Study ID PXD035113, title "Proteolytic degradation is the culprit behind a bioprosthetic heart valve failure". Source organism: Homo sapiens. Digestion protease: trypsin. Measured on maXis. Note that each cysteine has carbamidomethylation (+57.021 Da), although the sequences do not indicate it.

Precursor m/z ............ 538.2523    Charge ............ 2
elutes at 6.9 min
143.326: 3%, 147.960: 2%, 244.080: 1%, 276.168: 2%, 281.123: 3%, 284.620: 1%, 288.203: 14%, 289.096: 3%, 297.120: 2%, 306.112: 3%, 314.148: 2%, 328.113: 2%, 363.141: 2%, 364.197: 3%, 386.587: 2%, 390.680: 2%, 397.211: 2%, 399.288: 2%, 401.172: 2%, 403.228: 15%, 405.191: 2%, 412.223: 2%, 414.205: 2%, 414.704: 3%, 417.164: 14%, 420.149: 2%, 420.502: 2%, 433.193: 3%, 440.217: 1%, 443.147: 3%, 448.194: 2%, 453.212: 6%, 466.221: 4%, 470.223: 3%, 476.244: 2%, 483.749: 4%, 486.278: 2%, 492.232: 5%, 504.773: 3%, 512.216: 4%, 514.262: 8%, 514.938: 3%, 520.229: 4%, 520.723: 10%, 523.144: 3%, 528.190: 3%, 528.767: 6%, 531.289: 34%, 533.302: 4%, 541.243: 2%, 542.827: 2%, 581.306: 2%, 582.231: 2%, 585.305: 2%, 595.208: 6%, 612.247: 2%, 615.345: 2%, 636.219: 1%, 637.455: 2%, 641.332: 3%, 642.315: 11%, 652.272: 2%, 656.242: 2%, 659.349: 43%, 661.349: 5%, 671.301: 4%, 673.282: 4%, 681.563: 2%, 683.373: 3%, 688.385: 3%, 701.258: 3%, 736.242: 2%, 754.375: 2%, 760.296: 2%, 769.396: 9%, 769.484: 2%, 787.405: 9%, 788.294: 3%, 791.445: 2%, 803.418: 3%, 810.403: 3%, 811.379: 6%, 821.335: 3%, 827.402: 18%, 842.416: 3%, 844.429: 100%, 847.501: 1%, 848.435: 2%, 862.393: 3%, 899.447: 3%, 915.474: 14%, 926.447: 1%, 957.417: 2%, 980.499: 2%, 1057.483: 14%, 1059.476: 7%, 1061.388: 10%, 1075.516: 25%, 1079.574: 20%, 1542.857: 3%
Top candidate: CAGQQQDIR 99%
Calculated monoisotopic mass: 1074.4876 Da
Mass error: +2.2 ppm
Intensity explained: 50%
Bonds covered: 7 of 8
Protein's organism: Homo sapiens
Assignments: {"288.20": "y2", "403.23": "y3", "531.29": "y4", "659.35": "y5", "787.41": "y6", "844.43": "y7", "915.47": "y8", "289.10": "b3", "673.28": "b6", "788.29": "b7", "514.26": "y4-NH3", "641.33": "y5-H2O", "642.32": "y5-NH3", "769.40": "y6-H2O", "827.40": "y7-NH3", "414.21": "y7-NH3^2+", "528.19": "b5-NH3", "656.24": "b6-NH3", "314.15": "internal GQQ"}